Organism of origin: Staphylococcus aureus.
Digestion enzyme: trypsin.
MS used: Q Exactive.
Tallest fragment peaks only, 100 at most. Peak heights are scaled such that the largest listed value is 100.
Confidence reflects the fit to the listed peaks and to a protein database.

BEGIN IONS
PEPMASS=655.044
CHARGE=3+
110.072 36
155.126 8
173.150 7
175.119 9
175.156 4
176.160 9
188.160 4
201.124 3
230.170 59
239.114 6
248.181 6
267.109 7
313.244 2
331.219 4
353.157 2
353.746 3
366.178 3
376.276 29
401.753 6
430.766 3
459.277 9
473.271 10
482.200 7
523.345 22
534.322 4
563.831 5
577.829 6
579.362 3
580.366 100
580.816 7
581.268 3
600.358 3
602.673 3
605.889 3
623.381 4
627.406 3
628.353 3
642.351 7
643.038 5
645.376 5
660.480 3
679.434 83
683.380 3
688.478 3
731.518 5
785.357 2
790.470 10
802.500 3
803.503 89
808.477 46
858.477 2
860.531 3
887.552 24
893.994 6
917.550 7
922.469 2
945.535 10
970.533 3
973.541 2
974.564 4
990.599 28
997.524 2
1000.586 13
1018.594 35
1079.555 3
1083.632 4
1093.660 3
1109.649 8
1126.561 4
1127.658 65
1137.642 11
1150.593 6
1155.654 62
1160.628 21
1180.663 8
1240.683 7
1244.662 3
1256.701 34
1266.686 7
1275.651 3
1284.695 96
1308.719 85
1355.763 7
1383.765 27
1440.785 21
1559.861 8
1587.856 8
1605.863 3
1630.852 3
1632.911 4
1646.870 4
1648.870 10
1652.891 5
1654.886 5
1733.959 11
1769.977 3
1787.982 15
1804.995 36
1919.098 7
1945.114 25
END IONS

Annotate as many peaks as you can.
376.276 is y1 +K[TMT6plex], 523.345 is y2 +F, 580.366 is y3 +G, 679.434 is y4 +V, 808.477 is y5 +E, 945.535 is y6 +H, 473.271 is y6++, 1160.628 is y9 +GGT, 580.816 is y9++, 1275.651 is y10 +D, 1632.911 is y11 +K[TMT6plex], 331.219 is b1 +[TMT6plex]-T, 688.478 is b2 +K[TMT6plex], 803.503 is b3 +D, 860.531 is b4 +G, 430.766 is b4++, 917.550 is b5 +G, 459.277 is b5++, 1018.594 is b6 +T, 1155.654 is b7 +H, 1284.695 is b8 +E, 1383.765 is b9 +V, 1440.785 is b10 +G, 1587.856 is b11 +F, 790.470 is y5-H2O, 1000.586 is b6-H2O, 1137.642 is b7-H2O, 1266.686 is b8-H2O, 683.380 is b9-H2O++, 660.480 is a2, 990.599 is a6, 1127.658 is a7, 1256.701 is a8, 1355.763 is a9, 1559.861 is a11, 239.114 is internal-TH, 267.109 is internal-HE, 353.157 is internal-GGTH, 366.178 is internal-HEV, 110.072 is imm(H), 230.170 is cleaved tag

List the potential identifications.
[TMT6plex]-TK[TMT6plex]DGGTHEVGFK[TMT6plex]
Probability: 99%

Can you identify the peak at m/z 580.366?
That's y3 at m/z 580.366, in other words the last 3 residues (GFK), charge 1+.

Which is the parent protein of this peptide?
DNA topoisomerase 4 subunit B (parE, P0C1S7), residues 277 to 288; number of other genes with the same peptide: 3.